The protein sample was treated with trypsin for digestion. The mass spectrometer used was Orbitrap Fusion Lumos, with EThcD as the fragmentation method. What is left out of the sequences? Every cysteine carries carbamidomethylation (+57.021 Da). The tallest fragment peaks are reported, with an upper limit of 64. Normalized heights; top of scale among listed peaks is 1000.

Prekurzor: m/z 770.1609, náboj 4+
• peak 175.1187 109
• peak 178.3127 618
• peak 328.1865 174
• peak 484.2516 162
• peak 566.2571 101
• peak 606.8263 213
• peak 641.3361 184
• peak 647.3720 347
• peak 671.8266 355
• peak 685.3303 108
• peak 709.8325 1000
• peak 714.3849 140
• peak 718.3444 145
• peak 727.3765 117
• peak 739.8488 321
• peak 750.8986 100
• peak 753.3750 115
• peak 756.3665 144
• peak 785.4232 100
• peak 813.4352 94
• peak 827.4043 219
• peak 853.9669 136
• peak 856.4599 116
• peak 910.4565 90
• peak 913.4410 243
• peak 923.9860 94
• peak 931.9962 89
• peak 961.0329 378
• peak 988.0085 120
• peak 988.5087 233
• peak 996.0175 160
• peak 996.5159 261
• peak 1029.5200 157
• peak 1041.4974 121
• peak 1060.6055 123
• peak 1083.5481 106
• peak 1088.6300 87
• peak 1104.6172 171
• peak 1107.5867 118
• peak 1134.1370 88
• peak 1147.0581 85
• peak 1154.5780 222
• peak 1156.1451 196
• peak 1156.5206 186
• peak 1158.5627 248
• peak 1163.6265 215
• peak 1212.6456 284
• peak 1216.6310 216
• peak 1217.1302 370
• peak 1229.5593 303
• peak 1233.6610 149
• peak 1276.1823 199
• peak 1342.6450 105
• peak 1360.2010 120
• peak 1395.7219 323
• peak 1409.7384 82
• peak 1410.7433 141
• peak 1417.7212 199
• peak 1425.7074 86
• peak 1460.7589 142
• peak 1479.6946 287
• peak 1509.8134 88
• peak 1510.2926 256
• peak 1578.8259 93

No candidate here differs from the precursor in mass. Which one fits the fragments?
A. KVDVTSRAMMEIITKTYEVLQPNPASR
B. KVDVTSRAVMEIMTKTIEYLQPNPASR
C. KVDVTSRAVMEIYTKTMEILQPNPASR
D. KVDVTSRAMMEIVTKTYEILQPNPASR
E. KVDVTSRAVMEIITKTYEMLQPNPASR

Select B (KVDVTSRAVMEIMTKTIEYLQPNPASR).

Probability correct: 99%
Ion assignments:
175.1187: y1
641.3361: y6
647.3720: c6
750.8986: z13^2
753.3750: z7
853.9669: c15^2
961.0329: c17^2
988.0085: z17^2
988.5087: z17^2+i
996.0175: y17^2
996.5159: y17^2+i
1029.5200: z9
1104.6172: c10
1158.5627: z10
1163.6265: c20^2
1216.6310: b11
1233.6610: c11
1276.1823: c22^2
1360.2010: z24^2
1417.7212: z25^2
1460.7589: b13
1578.8259: c14
Looks chimeric with: VVIGMDVAASEFFR/2 at m/z 770.90, with y5 685.3303, b7 714.3849, y6 756.3665, b8 785.4232, y7 827.4043, b9 856.4599, y9 1041.4974, y11 1229.5593, y12 1342.6450